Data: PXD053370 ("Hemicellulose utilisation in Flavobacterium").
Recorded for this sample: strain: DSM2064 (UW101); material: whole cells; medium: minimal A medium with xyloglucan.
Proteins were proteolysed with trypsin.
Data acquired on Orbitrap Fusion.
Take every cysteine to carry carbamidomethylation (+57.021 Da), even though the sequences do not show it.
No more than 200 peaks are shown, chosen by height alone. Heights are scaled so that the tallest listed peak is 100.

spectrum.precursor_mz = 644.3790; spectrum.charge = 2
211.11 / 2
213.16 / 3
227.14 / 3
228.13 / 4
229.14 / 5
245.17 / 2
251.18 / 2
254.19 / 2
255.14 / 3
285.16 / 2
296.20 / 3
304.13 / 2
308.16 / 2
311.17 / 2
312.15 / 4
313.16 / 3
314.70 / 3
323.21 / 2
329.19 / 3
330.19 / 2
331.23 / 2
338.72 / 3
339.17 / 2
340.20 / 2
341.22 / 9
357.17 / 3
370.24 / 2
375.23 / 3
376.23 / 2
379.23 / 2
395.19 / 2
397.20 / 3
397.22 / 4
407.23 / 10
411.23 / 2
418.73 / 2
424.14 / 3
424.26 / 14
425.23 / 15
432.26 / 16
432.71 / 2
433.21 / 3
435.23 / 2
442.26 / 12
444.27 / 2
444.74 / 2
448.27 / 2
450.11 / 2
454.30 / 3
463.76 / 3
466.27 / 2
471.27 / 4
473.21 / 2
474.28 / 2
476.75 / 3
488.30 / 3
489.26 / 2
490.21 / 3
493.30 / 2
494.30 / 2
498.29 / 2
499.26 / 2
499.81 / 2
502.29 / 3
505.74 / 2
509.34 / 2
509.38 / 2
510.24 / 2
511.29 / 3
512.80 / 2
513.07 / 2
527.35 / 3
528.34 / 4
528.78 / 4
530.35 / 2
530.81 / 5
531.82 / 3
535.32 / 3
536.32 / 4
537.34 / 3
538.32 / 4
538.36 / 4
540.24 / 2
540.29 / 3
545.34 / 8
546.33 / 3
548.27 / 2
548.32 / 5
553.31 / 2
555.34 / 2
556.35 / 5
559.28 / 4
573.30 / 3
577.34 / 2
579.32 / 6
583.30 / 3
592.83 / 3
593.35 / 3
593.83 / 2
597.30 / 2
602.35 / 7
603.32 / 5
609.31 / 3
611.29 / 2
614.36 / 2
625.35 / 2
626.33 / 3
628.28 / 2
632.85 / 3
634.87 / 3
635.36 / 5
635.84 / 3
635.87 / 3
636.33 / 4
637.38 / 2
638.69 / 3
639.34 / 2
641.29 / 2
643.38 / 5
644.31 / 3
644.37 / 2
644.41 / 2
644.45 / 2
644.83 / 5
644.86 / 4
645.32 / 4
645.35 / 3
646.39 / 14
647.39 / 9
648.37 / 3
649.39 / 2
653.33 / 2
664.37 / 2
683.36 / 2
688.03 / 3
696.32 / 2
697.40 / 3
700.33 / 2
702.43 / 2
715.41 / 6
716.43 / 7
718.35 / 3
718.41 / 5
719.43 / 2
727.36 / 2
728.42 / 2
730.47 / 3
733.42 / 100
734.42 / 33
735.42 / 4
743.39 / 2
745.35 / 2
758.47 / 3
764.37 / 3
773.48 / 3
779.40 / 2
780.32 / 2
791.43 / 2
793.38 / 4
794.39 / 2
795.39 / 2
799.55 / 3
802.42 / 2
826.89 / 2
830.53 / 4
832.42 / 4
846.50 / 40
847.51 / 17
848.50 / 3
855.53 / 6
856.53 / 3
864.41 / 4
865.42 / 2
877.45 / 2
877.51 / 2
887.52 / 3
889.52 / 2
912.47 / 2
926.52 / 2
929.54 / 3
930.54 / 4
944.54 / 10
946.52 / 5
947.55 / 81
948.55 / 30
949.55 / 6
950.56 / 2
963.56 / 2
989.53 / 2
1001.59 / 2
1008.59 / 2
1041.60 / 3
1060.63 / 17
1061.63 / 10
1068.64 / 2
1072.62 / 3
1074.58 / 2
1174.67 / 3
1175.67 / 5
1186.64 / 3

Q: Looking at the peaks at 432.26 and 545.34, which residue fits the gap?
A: Gap 113.08: leucine or isoleucine (L/I), residue mass 113.08.

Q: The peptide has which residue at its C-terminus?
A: It is arginine (R).

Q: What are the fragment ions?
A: 375.23 y3 +SIR | 432.26 y4 +G | 545.34 y5 +L | 646.39 y6 +T | 733.42 y7 +S | 846.50 y8 +L | 947.55 y9 +T | 474.28 y9++ | 1060.63 y10 +I | 1174.67 y11 +N | 228.13 b2 +LN | 341.22 b3 +I | 442.26 b4 +T | 555.34 b5 +L | 715.41 y7-H2O | 929.54 y9-H2O | 930.54 y9-NH3 | 579.32 y11-NH3++ | 211.11 b2-NH3 | 323.21 b3-H2O | 424.26 b4-H2O | 425.23 b4-NH3 | 537.34 b5-H2O | 538.32 b5-NH3 | 625.35 b6-NH3 | 527.35 a5 | 635.87 parent-NH3++ | 647.39 y6 M+1 | 734.42 y7 M+1 | 735.42 y7 M+2 | 847.51 y8 M+1 | 948.55 y9 M+1 | 949.55 y9 M+2 | 950.56 y9 M+3 | 1061.63 y10 M+1

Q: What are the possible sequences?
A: LNITLSTLGSIR
Reliability: 90%

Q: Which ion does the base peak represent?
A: m/z 733.42 is labelled y7, which refers to the last 7 residues (STLGSIR), charge 1+.

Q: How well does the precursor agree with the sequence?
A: -9.6 ppm, based on a calculated m/z of 644.3852.